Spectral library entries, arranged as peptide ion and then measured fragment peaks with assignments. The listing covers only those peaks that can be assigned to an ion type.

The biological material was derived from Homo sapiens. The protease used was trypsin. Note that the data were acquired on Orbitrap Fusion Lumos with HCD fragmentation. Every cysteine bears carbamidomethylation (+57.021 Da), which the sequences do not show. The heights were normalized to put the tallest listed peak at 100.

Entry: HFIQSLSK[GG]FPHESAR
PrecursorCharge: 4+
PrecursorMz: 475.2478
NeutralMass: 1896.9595
moz: [285.134,333.185,348.672,398.220,477.243,526.277,595.295,613.304,696.343,843.413]
rel: [25,22,27,26,21,24,77,27,100,51]
label: ["b2","y3","y6++","b3","SK[GG]F internal","b4","b5-H2O","b5","y6","y7"]
Certainty: firm, 99%

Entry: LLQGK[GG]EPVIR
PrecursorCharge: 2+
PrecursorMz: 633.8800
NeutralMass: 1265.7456
moz: [175.119,199.180,227.176,242.149,288.203,355.232,484.324,511.793,512.287,520.798,577.341,613.365,855.505,912.524,1023.564,1040.583]
rel: [19,44,25,8,9,13,52,50,52,25,13,23,13,100,20,66]
label: ["y1","a2","b2","LQ internal","y2","b3","y4","y8-H2O++","y8-NH3++","y8++","y9++","y5","y6","y7","y8-NH3","y8"]
Certainty: firm, 99%